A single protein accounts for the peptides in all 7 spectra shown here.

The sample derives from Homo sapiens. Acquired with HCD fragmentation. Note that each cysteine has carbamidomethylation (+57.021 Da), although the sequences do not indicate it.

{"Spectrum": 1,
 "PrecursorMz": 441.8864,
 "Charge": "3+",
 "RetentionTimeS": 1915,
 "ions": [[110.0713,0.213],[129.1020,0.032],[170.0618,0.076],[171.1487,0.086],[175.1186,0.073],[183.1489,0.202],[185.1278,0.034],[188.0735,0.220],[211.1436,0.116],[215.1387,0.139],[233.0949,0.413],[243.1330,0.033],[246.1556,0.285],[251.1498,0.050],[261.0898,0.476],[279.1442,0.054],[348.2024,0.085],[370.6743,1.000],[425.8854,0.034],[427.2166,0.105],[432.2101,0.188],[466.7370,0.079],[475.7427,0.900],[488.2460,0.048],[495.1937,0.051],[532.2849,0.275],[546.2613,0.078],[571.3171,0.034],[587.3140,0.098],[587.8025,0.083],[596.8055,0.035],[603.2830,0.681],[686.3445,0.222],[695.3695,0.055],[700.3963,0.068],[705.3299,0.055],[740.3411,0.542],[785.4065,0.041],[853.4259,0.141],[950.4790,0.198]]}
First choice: MEIPIHGNGEAR (99%)
Marked peaks:
y1: 175.1186
y2: 246.1556
y5: 546.2613
y6: 603.2830
y7: 740.3411
y7^2: 370.6743
y8: 853.4259
y8^2: 427.2166
y9: 950.4790
y9^2: 475.7427
y10^2: 532.2849
y11^2: 596.8055
b2: 261.0898
y9-18^2: 466.7370
y11-18^2: 587.8025
a2: 233.0949
internal IP-28: 183.1489
internal IP: 211.1436
internal EI-28: 215.1387
internal EI: 243.1330
internal IH: 251.1498
internal PIH: 348.2024
imm H: 110.0713

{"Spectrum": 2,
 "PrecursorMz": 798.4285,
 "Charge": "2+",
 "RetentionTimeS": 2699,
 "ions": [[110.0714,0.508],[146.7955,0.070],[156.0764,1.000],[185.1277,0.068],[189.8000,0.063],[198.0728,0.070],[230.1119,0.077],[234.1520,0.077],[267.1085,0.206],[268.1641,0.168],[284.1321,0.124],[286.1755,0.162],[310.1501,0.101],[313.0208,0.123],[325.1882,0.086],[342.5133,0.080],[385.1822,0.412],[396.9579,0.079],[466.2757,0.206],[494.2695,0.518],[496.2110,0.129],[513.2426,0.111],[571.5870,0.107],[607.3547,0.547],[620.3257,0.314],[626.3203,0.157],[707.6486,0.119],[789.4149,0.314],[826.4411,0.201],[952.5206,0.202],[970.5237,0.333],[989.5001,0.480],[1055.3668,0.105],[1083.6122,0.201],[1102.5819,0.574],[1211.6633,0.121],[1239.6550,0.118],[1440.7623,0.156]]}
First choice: ALTAHLYSLLQTQH (99%)
Marked peaks:
y1: 156.0764
y2: 284.1321
y3: 385.1822
y4: 513.2426
y5: 626.3203
y7: 826.4411
y8: 989.5001
y9: 1102.5819
y10: 1239.6550
y10^2: 620.3257
b2: 185.1277
b3: 286.1755
b5: 494.2695
b6: 607.3547
b9: 970.5237
b10: 1083.6122
b11: 1211.6633
b13: 1440.7623
y2-17: 267.1085
y4-17: 496.2110
b3-18: 268.1641
b9-18: 952.5206
a5: 466.2757
precursor-18^2: 789.4149
internal QT: 230.1119
internal TAH: 310.1501
imm H: 110.0714

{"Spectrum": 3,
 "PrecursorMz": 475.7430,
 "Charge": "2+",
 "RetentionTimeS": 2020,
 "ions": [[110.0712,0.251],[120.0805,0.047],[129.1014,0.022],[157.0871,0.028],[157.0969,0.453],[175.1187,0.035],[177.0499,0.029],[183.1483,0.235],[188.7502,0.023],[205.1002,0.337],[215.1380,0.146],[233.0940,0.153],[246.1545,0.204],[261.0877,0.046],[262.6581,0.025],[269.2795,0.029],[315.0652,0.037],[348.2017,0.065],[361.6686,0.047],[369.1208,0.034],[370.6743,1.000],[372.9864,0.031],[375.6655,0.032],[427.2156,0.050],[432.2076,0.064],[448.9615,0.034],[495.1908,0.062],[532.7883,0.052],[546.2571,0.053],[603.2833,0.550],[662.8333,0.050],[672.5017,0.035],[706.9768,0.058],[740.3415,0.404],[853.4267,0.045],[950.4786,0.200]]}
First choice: PIHGNGEAR (99%)
Marked peaks:
y1: 175.1187
y2: 246.1545
y5: 546.2571
y6: 603.2833
y7: 740.3415
y7^2: 370.6743
y8: 853.4267
y8^2: 427.2156
b3: 348.2017
y7-18^2: 361.6686
a2: 183.1483
precursor: 950.4786
imm H: 110.0712

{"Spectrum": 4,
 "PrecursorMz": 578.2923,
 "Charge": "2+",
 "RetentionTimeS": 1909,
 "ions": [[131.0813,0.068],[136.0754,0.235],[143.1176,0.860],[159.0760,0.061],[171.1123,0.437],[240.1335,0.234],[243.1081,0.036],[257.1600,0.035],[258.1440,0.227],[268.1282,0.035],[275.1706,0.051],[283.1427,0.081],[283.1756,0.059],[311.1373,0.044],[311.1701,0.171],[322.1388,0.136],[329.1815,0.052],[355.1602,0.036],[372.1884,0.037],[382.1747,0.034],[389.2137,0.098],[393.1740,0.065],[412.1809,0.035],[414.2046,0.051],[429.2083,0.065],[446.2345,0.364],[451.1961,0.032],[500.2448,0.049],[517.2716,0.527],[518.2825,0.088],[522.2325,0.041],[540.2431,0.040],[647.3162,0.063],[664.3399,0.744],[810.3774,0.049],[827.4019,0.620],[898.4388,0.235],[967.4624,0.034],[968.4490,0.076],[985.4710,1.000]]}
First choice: AVSAYFAGNQK (99%)
Marked peaks:
y2: 275.1706
y3: 389.2137
y4: 446.2345
y5: 517.2716
y6: 664.3399
y7: 827.4019
y7^2: 414.2046
y8: 898.4388
y9: 985.4710
b2: 171.1123
b3: 258.1440
b4: 329.1815
y2-18: 257.1600
y3-17: 372.1884
y4-17: 429.2083
y5-17: 500.2448
y6-17: 647.3162
y7-17: 810.3774
y9-18: 967.4624
y9-17: 968.4490
b3-18: 240.1335
b4-18: 311.1701
a2: 143.1176
internal SA-28: 131.0813
internal SA: 159.0760
internal NQ: 243.1081
internal YF-28: 283.1427
internal YF: 311.1373
internal SAY: 322.1388
internal AYF: 382.1747
imm Y: 136.0754

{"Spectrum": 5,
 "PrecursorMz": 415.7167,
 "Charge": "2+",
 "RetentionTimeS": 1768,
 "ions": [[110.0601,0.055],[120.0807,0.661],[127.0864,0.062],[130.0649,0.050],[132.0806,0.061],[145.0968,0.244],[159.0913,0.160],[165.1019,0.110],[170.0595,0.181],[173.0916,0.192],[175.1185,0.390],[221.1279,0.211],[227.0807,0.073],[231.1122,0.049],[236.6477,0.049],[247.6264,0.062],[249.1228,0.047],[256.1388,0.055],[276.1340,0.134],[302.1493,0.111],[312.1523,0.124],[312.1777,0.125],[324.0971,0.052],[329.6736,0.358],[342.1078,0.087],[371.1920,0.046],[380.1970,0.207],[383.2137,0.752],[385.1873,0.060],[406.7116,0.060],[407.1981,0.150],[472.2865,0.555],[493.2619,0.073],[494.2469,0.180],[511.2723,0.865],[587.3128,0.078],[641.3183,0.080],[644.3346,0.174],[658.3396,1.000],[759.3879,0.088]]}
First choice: ATFQAHR (99%)
Marked peaks:
y1: 175.1185
y2: 312.1777
y3: 383.2137
y4: 511.2723
y4^2: 256.1388
y5: 658.3396
y5^2: 329.6736
y6: 759.3879
y6^2: 380.1970
b2: 173.0916
y4-18: 493.2619
y4-17: 494.2469
y4-17^2: 247.6264
y5-17: 641.3183
y6-18^2: 371.1920
b3-18: 302.1493
a2: 145.0968
precursor-18^2: 406.7116
precursor-17^2: 407.1981
internal TF-28: 221.1279
internal TF-18: 231.1122
internal TF: 249.1228
internal FQ: 276.1340
imm F: 120.0807

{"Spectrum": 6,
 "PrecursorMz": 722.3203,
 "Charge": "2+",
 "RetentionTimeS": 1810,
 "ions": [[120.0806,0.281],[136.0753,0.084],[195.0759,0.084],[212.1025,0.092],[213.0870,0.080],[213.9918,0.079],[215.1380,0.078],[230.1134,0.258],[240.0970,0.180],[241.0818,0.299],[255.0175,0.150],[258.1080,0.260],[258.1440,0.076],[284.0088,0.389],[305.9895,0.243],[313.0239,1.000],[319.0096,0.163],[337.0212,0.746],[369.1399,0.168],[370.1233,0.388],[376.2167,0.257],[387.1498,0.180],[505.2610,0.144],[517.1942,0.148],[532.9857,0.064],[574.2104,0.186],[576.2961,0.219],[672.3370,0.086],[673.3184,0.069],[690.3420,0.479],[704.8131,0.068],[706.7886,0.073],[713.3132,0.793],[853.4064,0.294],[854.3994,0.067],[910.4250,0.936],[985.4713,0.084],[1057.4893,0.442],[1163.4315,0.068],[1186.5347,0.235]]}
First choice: QEEFGYNAETQK (99%)
Marked peaks:
y3: 376.2167
y4: 505.2610
y5: 576.2961
y6: 690.3420
y7: 853.4064
y8: 910.4250
y9: 1057.4893
y10: 1186.5347
b2: 258.1080
b3: 387.1498
y2-17: 258.1440
y6-18: 672.3370
y6-17: 673.3184
b2-18: 240.0970
b2-17: 241.0818
b3-18: 369.1399
b3-17: 370.1233
b4-17: 517.1942
b5-17: 574.2104
a2: 230.1134
precursor-18^2: 713.3132
imm F: 120.0806
imm Y: 136.0753

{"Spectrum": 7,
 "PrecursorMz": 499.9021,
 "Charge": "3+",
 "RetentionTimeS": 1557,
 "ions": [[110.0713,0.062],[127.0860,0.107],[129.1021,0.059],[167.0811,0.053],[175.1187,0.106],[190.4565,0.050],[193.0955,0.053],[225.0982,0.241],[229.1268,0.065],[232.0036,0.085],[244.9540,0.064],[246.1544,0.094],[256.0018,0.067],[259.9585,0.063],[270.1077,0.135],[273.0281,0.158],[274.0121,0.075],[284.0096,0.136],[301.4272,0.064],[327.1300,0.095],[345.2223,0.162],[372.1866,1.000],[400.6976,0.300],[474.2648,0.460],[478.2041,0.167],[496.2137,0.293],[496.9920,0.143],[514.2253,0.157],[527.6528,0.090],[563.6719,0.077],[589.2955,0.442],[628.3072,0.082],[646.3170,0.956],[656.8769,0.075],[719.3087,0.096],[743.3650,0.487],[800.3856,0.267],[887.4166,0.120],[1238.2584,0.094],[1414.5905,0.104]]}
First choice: SHSTTPSGPGDEVAR (99%)
Marked peaks:
y1: 175.1187
y2: 246.1544
y3: 345.2223
y4: 474.2648
y5: 589.2955
y6: 646.3170
y7: 743.3650
y7^2: 372.1866
y8: 800.3856
y8^2: 400.6976
y9: 887.4166
b2: 225.0982
b5: 514.2253
y2-17: 229.1268
y6-18: 628.3072
b5-18: 496.2137
internal PGD: 270.1077
internal GPGD: 327.1300
imm H: 110.0713

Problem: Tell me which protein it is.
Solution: Arfaptin-2 (ARFIP2, P53365).

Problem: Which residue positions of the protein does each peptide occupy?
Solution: MEIPIHGNGEAR (12-23), PIHGNGEAR (15-23), SHSTTPSGPGDEVAR (72-86), ALTAHLYSLLQTQH (149-162), QEEFGYNAETQK (179-190), ATFQAHR (263-269), AVSAYFAGNQK (304-314).

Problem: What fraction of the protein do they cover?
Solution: Together they cover 71 out of 341 residues (21%).